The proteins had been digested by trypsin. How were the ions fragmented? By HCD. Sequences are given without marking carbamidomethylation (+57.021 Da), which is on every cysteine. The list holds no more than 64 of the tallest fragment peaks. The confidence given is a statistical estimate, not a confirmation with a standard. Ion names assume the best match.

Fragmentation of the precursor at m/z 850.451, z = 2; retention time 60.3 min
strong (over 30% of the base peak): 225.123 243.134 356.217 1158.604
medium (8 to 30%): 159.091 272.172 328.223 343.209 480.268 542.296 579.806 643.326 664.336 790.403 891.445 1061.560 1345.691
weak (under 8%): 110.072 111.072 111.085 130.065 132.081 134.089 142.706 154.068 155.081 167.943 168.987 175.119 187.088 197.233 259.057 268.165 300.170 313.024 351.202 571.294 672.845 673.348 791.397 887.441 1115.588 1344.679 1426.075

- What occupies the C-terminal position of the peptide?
  R (arginine).

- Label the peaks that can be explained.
  110.07 is immonium H, 155.08 is internal PG, 159.09 is immonium W, 175.12 is y1, 225.12 is b2-H2O, 243.13 is b2, 268.17 is internal PGL, 272.17 is y2, 300.17 is internal LW, 328.22 is a3, 343.21 is y3, 356.22 is b3, 480.27 is y4, 542.30 is b4, 571.29 is y10-NH3²⁺, 579.81 is y10²⁺, 643.33 is y5, 664.34 is y11-NH3²⁺, 672.85 is y11²⁺, 673.35 is y11²⁺ isotope, 790.40 is y6, 891.45 is y7, 1061.56 is y9, 1158.60 is y10, 1344.68 is y11, 1345.69 is y11 isotope

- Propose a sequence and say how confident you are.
  (ac)-SLLWPGLTFYHAPR - near certain

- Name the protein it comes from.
  Radial spoke head protein 9 homolog (RSPH9, Q9H1X1), residues 241 to 254.

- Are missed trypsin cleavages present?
  No site was missed.

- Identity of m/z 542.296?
  That peak, m/z 542.296, is b4: the first 4 residues (SLLW), charge 1+.

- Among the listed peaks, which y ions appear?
  y1, y2, y3, y4, y5, y6, y7, y9, y10 and y11.